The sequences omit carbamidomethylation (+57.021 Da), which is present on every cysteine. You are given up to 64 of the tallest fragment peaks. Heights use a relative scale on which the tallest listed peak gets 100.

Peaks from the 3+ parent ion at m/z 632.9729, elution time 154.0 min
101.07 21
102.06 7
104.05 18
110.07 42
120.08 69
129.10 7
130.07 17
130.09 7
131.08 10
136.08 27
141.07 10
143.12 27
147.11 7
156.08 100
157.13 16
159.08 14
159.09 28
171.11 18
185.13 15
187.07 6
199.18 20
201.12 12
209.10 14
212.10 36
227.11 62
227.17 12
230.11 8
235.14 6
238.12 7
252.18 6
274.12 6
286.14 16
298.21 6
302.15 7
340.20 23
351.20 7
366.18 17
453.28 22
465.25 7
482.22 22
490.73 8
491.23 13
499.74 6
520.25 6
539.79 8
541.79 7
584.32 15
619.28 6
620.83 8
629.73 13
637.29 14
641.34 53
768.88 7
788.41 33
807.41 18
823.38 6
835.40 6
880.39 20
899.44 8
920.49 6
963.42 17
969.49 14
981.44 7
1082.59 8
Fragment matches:
y1+ 156.08
immonium F 120.08
y2+ 227.11
y6+ 641.34
immonium H 110.07
int(TQ-H2O) 212.10
y7+ 788.41
immonium W 159.09
y3+ 340.20
b9-H2O++ 482.22
y4+ 453.28
immonium Q 101.07
b8+ 880.39
int(LI-CO) 199.18
immonium M 104.05
b3+ 366.18
b9-H2O+ 963.42
int(IA-CO) 157.13
y5+ 584.32
int(IA) 185.13
b6+ 637.29
int(GT) 159.08
y2-H2O+ 209.10
b9++ 491.23
a2+ 201.12
int(LI) 227.17
int(GT-H2O) 141.07
int(GT-CO) 131.08
y8-NH3+ 899.44
int(TQ) 230.11
b9+ 981.44
int(GML) 302.15
b4+ 465.25
b7+ 823.38
int(LIA) 298.21
b6-H2O+ 619.28
Ranked matches:
1. LN(deam)HVGDWGTQFGMLIAH 99%
Calculated mass: 1895.8989 Da
Error: -1.0 ppm
Intensity explained: 74%
Cleavages seen: 13 of 16
Protein: Arginine--tRNA ligase, cytoplasmic (RARS1, P54136)
Neutral mass: 1895.897 Da

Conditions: Source organism: Homo sapiens. These are HCD spectra.